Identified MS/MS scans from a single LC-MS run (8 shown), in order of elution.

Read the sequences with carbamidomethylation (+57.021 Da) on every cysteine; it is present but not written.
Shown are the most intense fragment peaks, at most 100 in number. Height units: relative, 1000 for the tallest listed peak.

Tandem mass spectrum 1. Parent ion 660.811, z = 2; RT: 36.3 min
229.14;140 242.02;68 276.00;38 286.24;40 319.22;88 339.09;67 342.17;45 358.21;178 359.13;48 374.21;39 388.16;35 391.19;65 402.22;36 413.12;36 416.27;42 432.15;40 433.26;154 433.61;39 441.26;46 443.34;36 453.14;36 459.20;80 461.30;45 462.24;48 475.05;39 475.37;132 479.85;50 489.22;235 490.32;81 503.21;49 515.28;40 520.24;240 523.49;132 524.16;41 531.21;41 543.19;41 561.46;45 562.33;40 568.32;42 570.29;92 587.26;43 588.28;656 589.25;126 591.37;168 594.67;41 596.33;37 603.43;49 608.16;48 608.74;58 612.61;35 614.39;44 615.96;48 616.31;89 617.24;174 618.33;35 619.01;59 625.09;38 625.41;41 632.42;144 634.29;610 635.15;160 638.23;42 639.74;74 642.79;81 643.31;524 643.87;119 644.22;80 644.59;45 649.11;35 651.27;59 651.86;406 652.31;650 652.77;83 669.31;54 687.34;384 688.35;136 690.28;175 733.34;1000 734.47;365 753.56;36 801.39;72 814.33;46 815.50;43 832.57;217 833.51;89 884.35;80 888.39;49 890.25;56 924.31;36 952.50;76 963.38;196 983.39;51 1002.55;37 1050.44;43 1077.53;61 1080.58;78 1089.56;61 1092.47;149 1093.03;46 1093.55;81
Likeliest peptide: VEEMVVNSNSGR - 0.99
Calculated mass: 1319.6140 Da; Organism: Prymnesium parvum
Matched peaks:
| m/z | ion |
|---|---|
| 733.34 | y7 |
| 588.28 | b5 |
| 634.29 | y6 |
| 651.86 | precursor-H2O^2 |
| 687.34 | b6 |
| 734.47 | y7 isotope |
| 520.24 | y5 |
| 489.22 | b4 |
| 832.57 | y8 |
| 963.38 | y9 |
| 358.21 | b3 |
| 617.24 | y6-NH3 |
| 635.15 | y6 isotope |
| 433.26 | y4 |
| 1092.47 | y10 |
| 229.14 | b2 |
| 688.35 | b6 isotope |
| 589.25 | b5 isotope |
| 570.29 | b5-H2O |
| 833.51 | y8 isotope |
| 616.31 | y6-H2O |
| 319.22 | y3 |
| 490.32 | b4 isotope |
| 801.39 | b7 |
| 1089.56 | b10 |
| 669.31 | b6-H2O |
| 503.21 | y5-NH3 |
| 888.39 | b8 |
| 359.13 | b3 isotope |
| 461.30 | a4 |
| 1002.55 | b9 |
| 618.33 | y6-NH3 isotope |

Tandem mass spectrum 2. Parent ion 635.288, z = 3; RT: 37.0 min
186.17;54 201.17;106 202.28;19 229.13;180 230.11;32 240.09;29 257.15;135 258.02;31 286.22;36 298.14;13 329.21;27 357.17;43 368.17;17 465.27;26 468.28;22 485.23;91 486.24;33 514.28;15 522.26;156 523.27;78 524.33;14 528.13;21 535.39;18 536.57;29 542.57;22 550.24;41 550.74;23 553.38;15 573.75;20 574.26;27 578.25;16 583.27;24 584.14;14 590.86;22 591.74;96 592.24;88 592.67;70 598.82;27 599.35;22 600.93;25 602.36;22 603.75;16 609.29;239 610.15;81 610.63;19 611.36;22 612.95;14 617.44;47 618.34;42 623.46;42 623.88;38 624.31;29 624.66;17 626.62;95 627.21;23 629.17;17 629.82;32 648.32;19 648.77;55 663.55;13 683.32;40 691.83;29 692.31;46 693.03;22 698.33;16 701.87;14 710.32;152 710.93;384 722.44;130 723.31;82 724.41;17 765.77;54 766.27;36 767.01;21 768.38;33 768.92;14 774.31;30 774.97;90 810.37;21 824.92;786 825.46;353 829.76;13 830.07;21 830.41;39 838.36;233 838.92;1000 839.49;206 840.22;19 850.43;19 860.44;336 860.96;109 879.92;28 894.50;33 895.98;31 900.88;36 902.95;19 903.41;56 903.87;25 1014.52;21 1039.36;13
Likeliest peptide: VEGAQPGHDYQLSGSACK - 0.99
Calculated mass: 1902.8530 Da; Organism: Prymnesium parvum
Matched peaks:
| m/z | ion |
|---|---|
| 609.29 | y6 |
| 838.36 | y16^2 |
| 229.13 | b2 |
| 522.26 | y5 |
| 710.32 | y13^2 |
| 722.44 | y7 |
| 201.17 | a2 |
| 591.74 | b11^2 |
| 485.23 | b5 |
| 610.15 | y6 isotope |
| 357.17 | b4 |
| 286.22 | b3 |
| 486.24 | b5 isotope |
| 691.83 | b13^2 |
| 465.27 | y4 |

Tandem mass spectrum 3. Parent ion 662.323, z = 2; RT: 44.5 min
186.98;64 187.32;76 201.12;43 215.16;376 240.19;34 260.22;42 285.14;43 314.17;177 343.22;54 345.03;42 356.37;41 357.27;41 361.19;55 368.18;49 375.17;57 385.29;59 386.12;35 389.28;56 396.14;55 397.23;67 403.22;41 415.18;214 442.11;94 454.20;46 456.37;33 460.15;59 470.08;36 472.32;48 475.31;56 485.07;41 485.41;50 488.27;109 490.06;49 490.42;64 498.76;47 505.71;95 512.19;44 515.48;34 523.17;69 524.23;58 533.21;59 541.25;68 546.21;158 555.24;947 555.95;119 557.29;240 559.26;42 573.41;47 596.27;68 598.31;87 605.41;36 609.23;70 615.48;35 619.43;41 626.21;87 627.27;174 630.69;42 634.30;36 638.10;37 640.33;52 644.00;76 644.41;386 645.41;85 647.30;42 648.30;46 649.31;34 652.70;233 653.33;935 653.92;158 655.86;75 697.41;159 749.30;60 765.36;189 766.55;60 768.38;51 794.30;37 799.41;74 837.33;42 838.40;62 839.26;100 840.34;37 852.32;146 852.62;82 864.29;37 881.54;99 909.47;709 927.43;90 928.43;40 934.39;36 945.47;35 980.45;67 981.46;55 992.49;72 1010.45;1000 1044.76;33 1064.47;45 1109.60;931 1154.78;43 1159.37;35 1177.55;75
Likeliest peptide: TIVTGSCDETLK - 0.99
Calculated mass: 1322.6388 Da; Organism: Prymnesium parvum
Matched peaks:
| m/z | ion |
|---|---|
| 1010.45 | y9 |
| 555.24 | y10^2 |
| 653.33 | precursor-H2O^2 |
| 1109.60 | y10 |
| 909.47 | y8 |
| 215.16 | b2 |
| 415.18 | b4 |
| 765.36 | y6 |
| 314.17 | b3 |
| 852.32 | y7 |
| 505.71 | y9^2 |
| 1177.55 | b11 |
| 992.49 | y9-H2O |
| 541.25 | b6-H2O |
| 397.23 | b4-H2O |
| 490.42 | y4 |
| 766.55 | y6 isotope |
| 361.19 | y3 |
| 343.22 | y3-H2O |
| 454.20 | b5-H2O |
| 1064.47 | b10 |
| 559.26 | b6 |
| 260.22 | y2 |
| 605.41 | y5 |
| 945.47 | b9-H2O |

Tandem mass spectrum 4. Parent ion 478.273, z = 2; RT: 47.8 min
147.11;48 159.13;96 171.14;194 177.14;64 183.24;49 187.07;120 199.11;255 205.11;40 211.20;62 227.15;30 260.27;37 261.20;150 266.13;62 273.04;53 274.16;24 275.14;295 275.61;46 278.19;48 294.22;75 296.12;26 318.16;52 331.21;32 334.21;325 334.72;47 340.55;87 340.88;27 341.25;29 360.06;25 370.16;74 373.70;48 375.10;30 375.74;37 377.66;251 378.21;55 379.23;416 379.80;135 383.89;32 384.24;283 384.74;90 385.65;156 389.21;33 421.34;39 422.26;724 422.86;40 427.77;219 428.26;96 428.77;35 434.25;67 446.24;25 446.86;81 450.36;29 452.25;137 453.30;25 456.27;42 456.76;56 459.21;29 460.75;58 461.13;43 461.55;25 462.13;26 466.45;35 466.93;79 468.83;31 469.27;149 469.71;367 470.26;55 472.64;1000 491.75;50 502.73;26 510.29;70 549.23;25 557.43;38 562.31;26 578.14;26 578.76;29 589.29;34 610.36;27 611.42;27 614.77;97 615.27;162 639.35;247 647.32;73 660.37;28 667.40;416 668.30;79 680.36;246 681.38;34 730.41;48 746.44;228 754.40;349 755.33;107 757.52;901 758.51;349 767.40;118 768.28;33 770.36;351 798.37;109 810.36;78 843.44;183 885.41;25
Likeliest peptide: TPPASELLK - 0.99
Calculated mass: 954.5386 Da; Organism: Prymnesium parvum
Matched peaks:
| m/z | ion |
|---|---|
| 757.52 | y7 |
| 379.23 | y7^2 |
| 758.51 | y7 isotope |
| 199.11 | b2 |
| 427.77 | y8^2 |
| 171.14 | a2 |
| 469.27 | precursor-H2O^2 |
| 147.11 | y1 |
| 278.19 | b3-H2O |
| 260.27 | y2 |
| 589.29 | y5 |
| 660.37 | y6 |
| 296.12 | b3 |

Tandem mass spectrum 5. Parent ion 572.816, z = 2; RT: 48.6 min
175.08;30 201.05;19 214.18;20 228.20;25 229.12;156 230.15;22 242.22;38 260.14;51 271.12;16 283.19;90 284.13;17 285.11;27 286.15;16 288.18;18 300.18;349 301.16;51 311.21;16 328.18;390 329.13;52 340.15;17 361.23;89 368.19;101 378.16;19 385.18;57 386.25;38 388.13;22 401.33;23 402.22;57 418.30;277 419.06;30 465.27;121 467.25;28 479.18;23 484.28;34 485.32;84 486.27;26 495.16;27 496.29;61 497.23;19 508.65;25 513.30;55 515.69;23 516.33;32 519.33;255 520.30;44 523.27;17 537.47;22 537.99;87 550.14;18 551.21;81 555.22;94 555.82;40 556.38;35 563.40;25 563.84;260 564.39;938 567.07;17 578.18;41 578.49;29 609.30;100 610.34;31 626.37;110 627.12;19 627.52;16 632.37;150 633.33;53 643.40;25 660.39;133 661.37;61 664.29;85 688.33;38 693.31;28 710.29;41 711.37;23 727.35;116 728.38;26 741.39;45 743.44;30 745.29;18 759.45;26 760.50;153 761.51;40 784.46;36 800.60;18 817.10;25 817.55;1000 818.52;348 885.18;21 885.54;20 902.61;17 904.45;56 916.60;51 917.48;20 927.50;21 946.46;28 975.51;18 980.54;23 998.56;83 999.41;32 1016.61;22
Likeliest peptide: GGNVGQLTGTIK - 0.99
Calculated mass: 1143.6248 Da; Organism: Prymnesium parvum
Matched peaks:
| m/z | ion |
|---|---|
| 817.55 | y8 |
| 328.18 | b4 |
| 300.18 | a4 |
| 818.52 | y8 isotope |
| 418.30 | y4 |
| 563.84 | precursor-H2O^2 |
| 519.33 | y5 |
| 229.12 | b3 |
| 760.50 | y7 |
| 632.37 | y6 |
| 727.35 | b8 |
| 626.37 | b7 |
| 368.19 | b5-NH3 |
| 609.30 | b7-NH3 |
| 361.23 | y3 |
| 485.32 | a6 |
| 998.56 | b11 |
| 496.29 | b6-NH3 |
| 385.18 | b5 |
| 513.30 | b6 |
| 633.33 | y6 isotope |
| 260.14 | y2 |
| 916.60 | y9 |
| 520.30 | y5 isotope |
| 710.29 | b8-NH3 |
| 761.51 | y7 isotope |
| 242.22 | y2-H2O |
| 784.46 | b9 |
| 999.41 | b11 isotope |
| 610.34 | b7-NH3 isotope |
| 743.44 | y7-NH3 |
| 495.16 | b6-H2O |
| 728.38 | b8 isotope |
| 711.37 | b8-NH3 isotope |
| 980.54 | b11-H2O |
| 885.54 | b10 |
| 917.48 | y9 isotope |
| 497.23 | b6-NH3 isotope |
| 311.21 | b4-NH3 |

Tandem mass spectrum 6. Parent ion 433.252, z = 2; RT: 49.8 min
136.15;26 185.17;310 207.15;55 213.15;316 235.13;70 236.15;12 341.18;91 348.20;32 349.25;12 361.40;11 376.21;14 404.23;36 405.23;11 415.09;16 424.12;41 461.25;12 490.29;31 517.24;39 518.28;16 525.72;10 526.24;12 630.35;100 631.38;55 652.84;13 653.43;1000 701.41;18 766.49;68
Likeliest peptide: VLYETLK - 0.99
Calculated mass: 864.4957 Da; Organism: Prymnesium parvum
Matched peaks:
| m/z | ion |
|---|---|
| 653.43 | y5 |
| 213.15 | b2 |
| 185.17 | a2 |
| 766.49 | y6 |
| 348.20 | a3 |
| 490.29 | y4 |
| 136.15 | Imm-Y |
| 701.41 | b6-H2O |
| 376.21 | b3 |

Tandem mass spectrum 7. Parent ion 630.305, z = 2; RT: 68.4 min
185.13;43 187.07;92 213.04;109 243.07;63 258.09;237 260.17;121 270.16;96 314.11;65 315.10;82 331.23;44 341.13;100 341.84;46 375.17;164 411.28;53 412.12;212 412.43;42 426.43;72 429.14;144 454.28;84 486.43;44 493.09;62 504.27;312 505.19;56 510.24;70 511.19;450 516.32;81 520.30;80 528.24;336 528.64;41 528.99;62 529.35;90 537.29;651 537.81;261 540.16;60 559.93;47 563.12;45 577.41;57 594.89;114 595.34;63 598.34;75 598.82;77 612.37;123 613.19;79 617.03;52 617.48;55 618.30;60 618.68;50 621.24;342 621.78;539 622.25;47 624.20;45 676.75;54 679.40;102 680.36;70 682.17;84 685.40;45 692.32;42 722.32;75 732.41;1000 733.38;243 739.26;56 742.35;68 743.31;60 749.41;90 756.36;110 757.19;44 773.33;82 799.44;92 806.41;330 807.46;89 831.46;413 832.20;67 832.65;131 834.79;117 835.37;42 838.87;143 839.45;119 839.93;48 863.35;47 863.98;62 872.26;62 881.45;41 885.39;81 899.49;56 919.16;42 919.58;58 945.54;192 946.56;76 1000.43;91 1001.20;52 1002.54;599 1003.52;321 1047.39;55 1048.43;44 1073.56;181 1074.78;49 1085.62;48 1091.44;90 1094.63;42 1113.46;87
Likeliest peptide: DAAGNVDIEDLK - 0.99
Calculated mass: 1258.6041 Da; Organism: Prymnesium parvum
Matched peaks:
| m/z | ion |
|---|---|
| 732.41 | y6 |
| 537.29 | y10^2 |
| 1002.54 | y9 |
| 621.78 | precursor-H2O^2 |
| 511.19 | b6-NH3 |
| 831.46 | y7 |
| 528.24 | b6 |
| 1003.52 | y9 isotope |
| 504.27 | y4 |
| 733.38 | y6 isotope |
| 258.09 | b3 |
| 412.12 | b5-NH3 |
| 945.54 | y8 |
| 1073.56 | y10 |
| 375.17 | y3 |
| 429.14 | b5 |
| 260.17 | y2 |
| 756.36 | b8 |
| 187.07 | b2 |
| 1000.43 | b10 |
| 1113.46 | b11 |
| 315.10 | b4 |
| 885.39 | b9 |
| 946.56 | y8 isotope |
| 510.24 | b6-H2O |
| 505.19 | y4 isotope |
| 739.26 | b8-NH3 |
| 617.48 | y5 |
| 757.19 | b8 isotope |

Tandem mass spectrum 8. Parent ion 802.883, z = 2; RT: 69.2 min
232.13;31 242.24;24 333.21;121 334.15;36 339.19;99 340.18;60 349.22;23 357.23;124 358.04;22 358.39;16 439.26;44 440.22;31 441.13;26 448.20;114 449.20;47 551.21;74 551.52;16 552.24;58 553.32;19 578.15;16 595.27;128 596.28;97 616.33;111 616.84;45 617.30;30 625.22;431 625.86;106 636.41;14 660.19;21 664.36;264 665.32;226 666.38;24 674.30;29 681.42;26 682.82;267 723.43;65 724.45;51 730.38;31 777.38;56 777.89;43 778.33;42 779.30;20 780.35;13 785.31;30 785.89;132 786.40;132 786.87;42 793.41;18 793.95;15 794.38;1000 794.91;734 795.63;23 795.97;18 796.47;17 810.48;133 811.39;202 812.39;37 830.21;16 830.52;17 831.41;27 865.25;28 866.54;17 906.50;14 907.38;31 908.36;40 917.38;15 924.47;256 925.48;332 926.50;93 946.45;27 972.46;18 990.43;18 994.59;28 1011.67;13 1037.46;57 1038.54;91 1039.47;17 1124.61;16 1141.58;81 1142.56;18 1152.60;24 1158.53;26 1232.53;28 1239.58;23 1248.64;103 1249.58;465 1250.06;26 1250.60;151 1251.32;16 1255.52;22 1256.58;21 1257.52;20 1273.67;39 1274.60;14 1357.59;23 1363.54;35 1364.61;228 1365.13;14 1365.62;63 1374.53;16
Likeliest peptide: QLDPNLNSQFDTGR - 0.99
Calculated mass: 1603.7590 Da; Organism: Prymnesium parvum
Matched peaks:
| m/z | ion |
|---|---|
| 794.38 | precursor-H2O^2 |
| 625.22 | y11^2 |
| 664.36 | b6-NH3 |
| 924.47 | y8 |
| 810.48 | y7 |
| 595.27 | y5 |
| 357.23 | b3 |
| 333.21 | y3 |
| 448.20 | y4 |
| 1248.64 | y11 |
| 339.19 | b3-H2O |
| 551.21 | b5-NH3 |
| 723.43 | y6 |
| 1037.46 | y9 |
| 777.38 | b7-H2O |
| 449.20 | y4 isotope |
| 907.38 | y8-NH3 |
| 232.13 | y2 |
| 681.42 | b6 |
| 242.24 | b2 |
| 1255.52 | b11-NH3 |
| 358.04 | b3 isotope |
| 1256.58 | b11-NH3 isotope |

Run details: The sample originates from Prymnesium parvum. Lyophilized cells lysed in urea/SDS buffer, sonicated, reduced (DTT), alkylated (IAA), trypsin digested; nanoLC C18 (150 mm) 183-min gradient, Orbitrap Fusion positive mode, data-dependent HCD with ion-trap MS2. Experimental condition: strain: 12B1; material: lyophilized cell pellet; extract: tryptic peptides (urea/SDS lysate). The protease here was trypsin. Fragmentation was carried out by CID, with Orbitrap Fusion as the instrument. Fragments were measured at unit resolution, so match them within 0.5 m/z.